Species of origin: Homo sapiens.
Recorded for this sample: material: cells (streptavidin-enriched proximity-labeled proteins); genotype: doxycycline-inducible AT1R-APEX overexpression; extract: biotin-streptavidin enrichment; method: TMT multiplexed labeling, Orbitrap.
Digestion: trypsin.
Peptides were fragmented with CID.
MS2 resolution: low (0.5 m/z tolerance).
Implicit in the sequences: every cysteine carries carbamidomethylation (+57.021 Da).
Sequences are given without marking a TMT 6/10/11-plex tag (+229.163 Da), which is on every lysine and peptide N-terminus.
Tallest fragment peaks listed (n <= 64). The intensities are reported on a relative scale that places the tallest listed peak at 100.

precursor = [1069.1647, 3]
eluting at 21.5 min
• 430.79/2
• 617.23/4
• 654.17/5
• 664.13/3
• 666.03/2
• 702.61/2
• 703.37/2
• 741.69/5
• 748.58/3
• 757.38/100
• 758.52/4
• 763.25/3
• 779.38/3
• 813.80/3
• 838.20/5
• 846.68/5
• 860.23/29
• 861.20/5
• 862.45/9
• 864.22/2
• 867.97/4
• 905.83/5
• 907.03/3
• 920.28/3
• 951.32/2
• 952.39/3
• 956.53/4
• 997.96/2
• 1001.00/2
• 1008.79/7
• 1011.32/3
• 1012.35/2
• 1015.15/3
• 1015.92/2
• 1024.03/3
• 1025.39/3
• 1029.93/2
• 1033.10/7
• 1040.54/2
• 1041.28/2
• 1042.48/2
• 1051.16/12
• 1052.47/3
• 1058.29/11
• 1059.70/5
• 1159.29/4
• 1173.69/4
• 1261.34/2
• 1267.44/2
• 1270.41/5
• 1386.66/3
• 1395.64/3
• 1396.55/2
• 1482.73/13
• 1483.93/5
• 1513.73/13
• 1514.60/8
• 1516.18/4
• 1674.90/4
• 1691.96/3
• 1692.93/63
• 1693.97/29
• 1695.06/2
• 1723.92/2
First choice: YSLADQTSGDQSPLPPCTPTPPCAEMR - 99%
Calculated monoisotopic mass: 3204.4729 Da | Precursor mass error: -0.2 ppm | Bonds covered: 8 of 26 | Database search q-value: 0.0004 | Protein: Tyrosine-protein phosphatase non-receptor type 11 (PTPN11, Q06124) | Order not fixed by the main ion series: Y1-D5, Q6-Q11, P13-L14, P15-C17, P19-T20, P22-R27
Peaks accounted for: 430.79 y7(2+), 757.38 y13(2+), 763.25 y6, 779.38 b5, 860.23 y7, 861.20 y7 iso1, 862.45 y15(2+), 1024.03 b17(2+), 1040.54 y9-H2O, 1058.29 y9, 1173.69 b20(2+), 1395.64 b11, 1396.55 b11 iso1, 1482.73 b12, 1513.73 y13, 1514.60 y13 iso1, 1674.90 b14-H2O, 1692.93 b14, 1693.97 b14 iso1, 1723.92 y15